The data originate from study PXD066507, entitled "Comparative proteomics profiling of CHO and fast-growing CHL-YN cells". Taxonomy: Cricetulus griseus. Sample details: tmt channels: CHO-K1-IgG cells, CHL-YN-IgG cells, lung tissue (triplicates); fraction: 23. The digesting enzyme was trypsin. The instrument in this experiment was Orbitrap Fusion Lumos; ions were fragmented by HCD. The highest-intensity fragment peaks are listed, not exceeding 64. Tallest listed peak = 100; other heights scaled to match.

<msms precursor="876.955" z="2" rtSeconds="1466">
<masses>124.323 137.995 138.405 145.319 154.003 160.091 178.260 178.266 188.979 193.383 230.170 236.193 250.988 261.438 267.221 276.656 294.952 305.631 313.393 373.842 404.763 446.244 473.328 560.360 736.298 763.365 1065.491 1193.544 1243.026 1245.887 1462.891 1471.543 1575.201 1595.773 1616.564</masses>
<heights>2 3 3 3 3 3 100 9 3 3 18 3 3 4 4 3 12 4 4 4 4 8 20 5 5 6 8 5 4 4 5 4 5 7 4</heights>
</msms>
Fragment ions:
230.17: tag ion
446.24: b2+
473.33: y2+
560.36: y3+
763.37: b5+
1065.49: b9+
1193.54: b10+
Peptide call: (tmt)-TDSTESSGAQSPK(tmt) 0.90
Mods: a TMT 6/10/11-plex tag on the N-terminus and a TMT 6/10/11-plex tag on K13 | Theoretical neutral mass: 1751.8943 Da | Explained intensity: 25% | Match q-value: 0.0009 | Order not fixed by the main ion series: T1-D2, S3-E5, S6-A9, P12-K13